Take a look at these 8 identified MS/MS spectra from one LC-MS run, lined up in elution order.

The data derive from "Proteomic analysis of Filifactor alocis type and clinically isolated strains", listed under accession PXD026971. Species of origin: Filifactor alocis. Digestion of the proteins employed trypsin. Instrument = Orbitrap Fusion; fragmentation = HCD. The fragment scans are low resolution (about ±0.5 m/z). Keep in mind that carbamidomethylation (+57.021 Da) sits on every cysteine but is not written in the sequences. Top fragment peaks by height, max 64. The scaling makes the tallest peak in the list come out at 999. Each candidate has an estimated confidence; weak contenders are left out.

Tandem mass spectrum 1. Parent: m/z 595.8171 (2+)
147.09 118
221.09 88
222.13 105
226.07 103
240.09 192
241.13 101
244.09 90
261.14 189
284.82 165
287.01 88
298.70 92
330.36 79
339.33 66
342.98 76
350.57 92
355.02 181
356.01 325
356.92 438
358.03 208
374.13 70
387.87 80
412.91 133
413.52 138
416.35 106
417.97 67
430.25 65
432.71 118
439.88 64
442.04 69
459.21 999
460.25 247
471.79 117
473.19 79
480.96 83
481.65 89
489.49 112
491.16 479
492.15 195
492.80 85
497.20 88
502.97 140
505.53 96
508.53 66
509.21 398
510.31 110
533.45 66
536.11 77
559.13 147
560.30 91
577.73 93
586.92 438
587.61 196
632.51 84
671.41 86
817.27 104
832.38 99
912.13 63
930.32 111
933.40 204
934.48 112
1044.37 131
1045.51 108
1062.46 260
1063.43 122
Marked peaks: 147.09 is y1 | 261.14 is y2 | 374.13 is y3 | 502.97 is y4 | 832.38 is y7 | 933.40 is y8 | 1062.46 is y9 | 559.13 is b5 | 817.27 is b7 | 930.32 is b8 | 1044.37 is b9 | 244.09 is y2-NH3 | 356.01 is y3-H2O | 240.09 is b2-H2O | 442.04 is b4-H2O | 586.92 is p-H2O^2 | 934.48 is y8 iso1 | 1045.51 is b9 iso1 | 1063.43 is y9 iso1
Peptide call: KETTVEEINK
Posterior probability: 0.99
Lower-ranked matches: -
Protein's organism: Filifactor alocis

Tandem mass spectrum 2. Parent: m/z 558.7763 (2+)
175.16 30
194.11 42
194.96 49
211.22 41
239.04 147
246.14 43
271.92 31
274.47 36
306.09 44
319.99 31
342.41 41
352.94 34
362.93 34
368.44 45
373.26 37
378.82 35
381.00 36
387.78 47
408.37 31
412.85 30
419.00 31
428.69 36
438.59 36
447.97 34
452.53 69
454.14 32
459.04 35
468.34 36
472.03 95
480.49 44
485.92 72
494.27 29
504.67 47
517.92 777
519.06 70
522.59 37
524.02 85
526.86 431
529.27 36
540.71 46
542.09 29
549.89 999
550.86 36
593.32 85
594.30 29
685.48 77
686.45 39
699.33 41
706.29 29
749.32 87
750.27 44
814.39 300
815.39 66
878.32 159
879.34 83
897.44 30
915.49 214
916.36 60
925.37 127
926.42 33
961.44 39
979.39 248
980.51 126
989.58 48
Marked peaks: 175.16 is y1 | 246.14 is y2 | 593.32 is y5 | 749.32 is y7 | 878.32 is y8 | 979.39 is y9 | 239.04 is b2 | 961.44 is y9-H2O | 706.29 is b7-H2O | 925.37 is b9-NH3 | 549.89 is p-H2O^2 | 594.30 is y5 iso1 | 750.27 is y7 iso1 | 879.34 is y8 iso1 | 926.42 is b9-NH3 iso1 | 980.51 is y9 iso1
Peptide call: HTEGVLSM[Oxidation]AR
Posterior probability: 0.99
Lower-ranked matches: -
Protein's organism: Filifactor alocis

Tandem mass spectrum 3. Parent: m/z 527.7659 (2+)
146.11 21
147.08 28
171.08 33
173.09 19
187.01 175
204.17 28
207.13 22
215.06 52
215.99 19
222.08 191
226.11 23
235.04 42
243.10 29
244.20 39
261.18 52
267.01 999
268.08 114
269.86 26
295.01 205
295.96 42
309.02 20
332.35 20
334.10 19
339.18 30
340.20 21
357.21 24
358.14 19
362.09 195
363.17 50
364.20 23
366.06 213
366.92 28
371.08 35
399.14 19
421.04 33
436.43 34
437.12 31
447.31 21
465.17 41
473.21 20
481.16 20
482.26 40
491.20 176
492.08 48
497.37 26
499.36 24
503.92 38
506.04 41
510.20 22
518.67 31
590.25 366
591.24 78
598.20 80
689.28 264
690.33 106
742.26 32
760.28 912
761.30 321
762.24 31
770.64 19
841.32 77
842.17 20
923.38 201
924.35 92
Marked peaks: 147.08 is y1 | 204.17 is y2 | 261.18 is y3 | 362.09 is y4 | 491.20 is y5 | 590.25 is y6 | 689.28 is y7 | 760.28 is y8 | 923.38 is y9 | 295.01 is b2 | 366.06 is b3 | 465.17 is b4 | 187.01 is y2-NH3 | 243.10 is y3-H2O | 473.21 is y5-H2O | 742.26 is y8-H2O | 267.01 is a2 | 437.12 is a4 | 518.67 is p-H2O^2 | 363.17 is y4 iso1 | 366.92 is b3 iso1 | 492.08 is y5 iso1 | 591.24 is y6 iso1 | 690.33 is y7 iso1 | 761.30 is y8 iso1 | 924.35 is y9 iso1
Peptide call: MYAVVETGGK
Posterior probability: 0.99
Lower-ranked matches: -
Protein's organism: Filifactor alocis

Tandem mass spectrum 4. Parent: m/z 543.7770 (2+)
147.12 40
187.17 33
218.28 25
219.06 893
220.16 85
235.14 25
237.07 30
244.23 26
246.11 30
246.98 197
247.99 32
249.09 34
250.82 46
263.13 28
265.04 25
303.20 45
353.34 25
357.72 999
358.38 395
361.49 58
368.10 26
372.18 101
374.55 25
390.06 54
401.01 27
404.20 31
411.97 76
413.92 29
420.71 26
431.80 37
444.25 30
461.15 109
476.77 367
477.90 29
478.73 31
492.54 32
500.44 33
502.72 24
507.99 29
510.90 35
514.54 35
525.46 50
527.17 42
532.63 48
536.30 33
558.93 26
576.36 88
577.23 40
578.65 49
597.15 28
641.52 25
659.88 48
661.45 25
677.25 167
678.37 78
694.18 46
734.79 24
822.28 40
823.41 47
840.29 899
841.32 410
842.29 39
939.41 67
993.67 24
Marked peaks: 147.12 is y1 | 246.11 is y2 | 303.20 is y3 | 390.06 is y4 | 461.15 is y5 | 576.36 is y6 | 677.25 is y7 | 840.29 is y8 | 939.41 is y9 | 246.98 is b2 | 372.18 is y4-H2O | 444.25 is y5-NH3 | 822.28 is y8-H2O | 219.06 is a2 | 577.23 is y6 iso1 | 678.37 is y7 iso1
Peptide call: FVYTDASGVK
Posterior probability: 0.99
Lower-ranked matches: -
Protein's organism: Filifactor alocis

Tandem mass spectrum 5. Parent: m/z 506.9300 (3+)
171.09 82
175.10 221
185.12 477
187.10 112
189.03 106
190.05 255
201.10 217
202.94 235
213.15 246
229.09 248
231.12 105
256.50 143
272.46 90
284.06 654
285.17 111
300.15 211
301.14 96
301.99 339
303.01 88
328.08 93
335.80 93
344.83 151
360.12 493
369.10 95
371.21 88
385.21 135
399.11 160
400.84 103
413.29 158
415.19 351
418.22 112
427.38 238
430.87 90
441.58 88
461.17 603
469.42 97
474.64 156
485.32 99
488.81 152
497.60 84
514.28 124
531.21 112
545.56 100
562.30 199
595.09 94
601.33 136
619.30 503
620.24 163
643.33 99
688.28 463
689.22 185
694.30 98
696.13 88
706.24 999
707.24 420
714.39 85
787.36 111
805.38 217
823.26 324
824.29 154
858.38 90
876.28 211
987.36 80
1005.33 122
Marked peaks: 175.10 is y1 | 360.12 is y4 | 461.17 is y5 | 231.12 is y5^2 | 562.30 is y6 | 619.30 is y7 | 706.24 is y8 | 805.38 is y9 | 1005.33 is y11 | 202.94 is b2 | 301.99 is b3 | 415.19 is b4 | 514.28 is b5 | 643.33 is b6 | 714.39 is b7 | 284.06 is b3-H2O | 620.24 is y7 iso1 | 707.24 is y8 iso1
Peptide call: DSVIVEAVSGTTGAGR
Posterior probability: 0.99
Lower-ranked matches: -
Protein's organism: Filifactor alocis

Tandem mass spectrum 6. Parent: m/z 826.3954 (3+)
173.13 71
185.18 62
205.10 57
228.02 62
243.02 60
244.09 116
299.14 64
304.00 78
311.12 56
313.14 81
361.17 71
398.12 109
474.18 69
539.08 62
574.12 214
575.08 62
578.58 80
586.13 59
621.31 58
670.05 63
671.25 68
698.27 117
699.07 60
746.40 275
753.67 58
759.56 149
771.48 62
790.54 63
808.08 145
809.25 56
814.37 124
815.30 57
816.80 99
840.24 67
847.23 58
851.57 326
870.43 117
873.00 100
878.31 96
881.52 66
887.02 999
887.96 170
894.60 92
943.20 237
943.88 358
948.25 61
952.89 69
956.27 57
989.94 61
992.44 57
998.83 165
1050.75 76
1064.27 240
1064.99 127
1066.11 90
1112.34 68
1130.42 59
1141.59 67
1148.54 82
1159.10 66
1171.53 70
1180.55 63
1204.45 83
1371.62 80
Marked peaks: 621.31 is y11^2 | 759.56 is y13^2 | 851.57 is y15^2 | 887.02 is y16^2 | 943.88 is y17^2 | 1064.99 is y19^2 | 847.23 is b8 | 1130.42 is b20^2 | 574.12 is b5-H2O | 998.83 is y18-H2O^2 or y18-NH3^2 | 575.08 is b5-H2O iso1
Peptide call: EGYNQIAAIFEETAGNEREHAK
Posterior probability: 0.90
Lower-ranked matches: -
Protein's organism: Filifactor alocis

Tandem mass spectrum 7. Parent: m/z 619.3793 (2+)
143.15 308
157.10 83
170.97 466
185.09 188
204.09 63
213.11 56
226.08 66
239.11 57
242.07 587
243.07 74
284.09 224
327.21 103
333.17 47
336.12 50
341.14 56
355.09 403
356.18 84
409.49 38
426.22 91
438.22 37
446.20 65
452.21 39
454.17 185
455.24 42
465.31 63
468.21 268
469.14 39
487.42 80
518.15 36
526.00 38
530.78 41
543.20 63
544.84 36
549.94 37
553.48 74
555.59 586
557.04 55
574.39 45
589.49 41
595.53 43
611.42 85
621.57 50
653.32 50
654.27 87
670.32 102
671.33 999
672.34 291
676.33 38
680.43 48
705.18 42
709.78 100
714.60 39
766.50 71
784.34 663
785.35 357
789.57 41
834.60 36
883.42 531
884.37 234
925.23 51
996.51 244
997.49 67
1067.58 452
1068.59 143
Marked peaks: 204.09 is y2 | 333.17 is y3 | 446.20 is y4 | 671.33 is y6 | 336.12 is y6^2 | 784.34 is y7 | 883.42 is y8 | 996.51 is y9 | 1067.58 is y10 | 170.97 is b2 | 242.07 is b3 | 355.09 is b4 | 454.17 is b5 | 653.32 is y6-H2O | 654.27 is y6-NH3 | 143.15 is a2 | 426.22 is a5 | 327.21 is a4 or y6-H2O^2 | 356.18 is b4 iso1 | 455.24 is b5 iso1 | 672.34 is y6 iso1 | 785.35 is y7 iso1 | 884.37 is y8 iso1 | 997.49 is y9 iso1 | 1068.59 is y10 iso1
Peptide call: AVALVLPQLEGK
Posterior probability: 0.99
Lower-ranked matches: -
Protein's organism: Filifactor alocis

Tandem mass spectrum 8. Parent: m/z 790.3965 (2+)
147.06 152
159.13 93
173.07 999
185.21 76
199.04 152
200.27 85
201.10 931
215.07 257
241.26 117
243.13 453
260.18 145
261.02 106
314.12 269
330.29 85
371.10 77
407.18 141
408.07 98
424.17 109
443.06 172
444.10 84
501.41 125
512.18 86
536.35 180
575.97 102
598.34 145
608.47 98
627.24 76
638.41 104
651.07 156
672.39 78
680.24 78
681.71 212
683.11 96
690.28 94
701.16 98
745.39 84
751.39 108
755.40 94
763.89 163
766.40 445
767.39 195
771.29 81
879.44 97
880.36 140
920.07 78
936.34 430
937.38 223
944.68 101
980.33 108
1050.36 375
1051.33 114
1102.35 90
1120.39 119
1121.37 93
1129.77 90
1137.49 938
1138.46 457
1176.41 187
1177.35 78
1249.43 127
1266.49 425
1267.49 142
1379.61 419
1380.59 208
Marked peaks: 147.06 is y1 | 260.18 is y2 | 407.18 is y3 | 536.35 is y4 | 766.40 is y6 | 879.44 is y7 | 936.34 is y8 | 1050.36 is y9 | 1137.49 is y10 | 1266.49 is y11 | 1379.61 is y12 | 690.28 is y12^2 | 201.10 is b2 | 314.12 is b3 | 443.06 is b4 | 701.16 is b7 | 243.13 is y2-NH3 | 512.18 is b5-H2O | 627.24 is b6-NH3 | 173.07 is a2 | 767.39 is y6 iso1 | 937.38 is y8 iso1 | 1051.33 is y9 iso1 | 1138.46 is y10 iso1 | 1267.49 is y11 iso1 | 1380.59 is y12 iso1
Peptide call: SILESNGIDDEFLK
Posterior probability: 0.99
Lower-ranked matches: -
Protein's organism: Filifactor alocis